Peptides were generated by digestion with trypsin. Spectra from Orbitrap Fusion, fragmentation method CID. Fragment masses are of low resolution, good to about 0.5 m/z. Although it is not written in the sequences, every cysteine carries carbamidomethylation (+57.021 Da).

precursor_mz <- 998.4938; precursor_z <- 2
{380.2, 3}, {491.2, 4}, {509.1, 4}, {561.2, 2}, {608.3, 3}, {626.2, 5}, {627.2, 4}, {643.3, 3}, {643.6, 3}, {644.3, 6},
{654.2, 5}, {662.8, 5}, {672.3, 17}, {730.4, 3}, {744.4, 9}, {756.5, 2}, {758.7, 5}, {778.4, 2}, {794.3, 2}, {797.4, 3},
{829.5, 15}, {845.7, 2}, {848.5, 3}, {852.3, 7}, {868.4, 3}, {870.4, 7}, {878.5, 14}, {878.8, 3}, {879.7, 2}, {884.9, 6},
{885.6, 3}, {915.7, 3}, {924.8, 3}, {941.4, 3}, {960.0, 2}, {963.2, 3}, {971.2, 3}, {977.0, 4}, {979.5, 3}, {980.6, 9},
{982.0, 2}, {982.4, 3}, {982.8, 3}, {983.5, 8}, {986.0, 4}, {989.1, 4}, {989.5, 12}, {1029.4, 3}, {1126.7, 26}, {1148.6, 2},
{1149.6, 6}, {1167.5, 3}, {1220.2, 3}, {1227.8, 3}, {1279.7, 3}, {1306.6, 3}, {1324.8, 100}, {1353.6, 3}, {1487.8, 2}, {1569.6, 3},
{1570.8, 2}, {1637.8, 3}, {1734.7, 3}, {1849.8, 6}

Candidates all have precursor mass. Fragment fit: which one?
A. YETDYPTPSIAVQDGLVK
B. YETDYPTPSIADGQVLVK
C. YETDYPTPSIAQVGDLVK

Candidate B: YETDYPTPSIADGQVLVK.

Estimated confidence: confident
Ions assigned: {"b4-H2O": 491.2, "b4": 509.1, "a5": 644.3, "b5-H2O": 654.2, "b5": 672.3, "y14 2+": 744.4, "y8": 829.5, "b7-H2O": 852.3, "b7": 870.4, "precursor-H2O 2+": 989.5, "y11": 1126.7, "b10-H2O": 1149.6, "b10": 1167.5, "y12": 1227.8, "y13": 1324.8, "b12": 1353.6, "y14": 1487.8, "b15": 1637.8, "b17": 1849.8}